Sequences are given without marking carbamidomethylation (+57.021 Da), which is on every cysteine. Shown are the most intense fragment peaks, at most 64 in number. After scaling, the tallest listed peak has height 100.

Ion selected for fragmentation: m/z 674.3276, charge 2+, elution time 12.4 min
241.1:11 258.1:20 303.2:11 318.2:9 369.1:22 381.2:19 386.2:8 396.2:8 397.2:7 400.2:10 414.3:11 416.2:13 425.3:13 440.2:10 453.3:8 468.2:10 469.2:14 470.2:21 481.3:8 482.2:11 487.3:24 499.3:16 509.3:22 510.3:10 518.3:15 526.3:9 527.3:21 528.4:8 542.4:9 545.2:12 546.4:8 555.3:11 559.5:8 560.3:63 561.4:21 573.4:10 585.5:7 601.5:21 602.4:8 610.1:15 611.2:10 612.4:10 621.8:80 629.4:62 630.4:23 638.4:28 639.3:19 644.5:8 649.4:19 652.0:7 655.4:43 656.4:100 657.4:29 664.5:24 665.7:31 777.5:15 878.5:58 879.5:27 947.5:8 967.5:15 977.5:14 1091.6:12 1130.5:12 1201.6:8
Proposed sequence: AGQNVTQMHYAK (confidence 99%)
Elemental formula: C57H90N18O18S | Precursor error: +0.4 ppm | Backbone bonds with an ion: 9 of 11 | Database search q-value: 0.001 | Source protein: Phosphomethylpyrimidine synthase (thiC, P45740) | Protein positions: 128-139 | Protein's organism: Bacillus subtilis | Neutral mass: 1346.641 Da
Identified fragments:
381.2	y3
453.3	b5-NH3
470.2	b5
518.3	y4
601.5	b11++ or y10-H2O++
649.4	y5
665.7	p-H2O++
777.5	y6
878.5	y7
879.5	y7 iso1
967.5	b9
977.5	y8
1091.6	y9
1130.5	b10
1201.6	b11

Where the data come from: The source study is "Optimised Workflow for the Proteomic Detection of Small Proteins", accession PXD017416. The sample derives from Bacillus subtilis subsp. subtilis str. 168. The sample: strain: 168 trp+; material: cells (intracellular proteins); extract: Lys-C digest; method: LTQ Orbitrap Elite, CID. Frag. method: CID. Fragment m/z values are accurate only to about 0.5.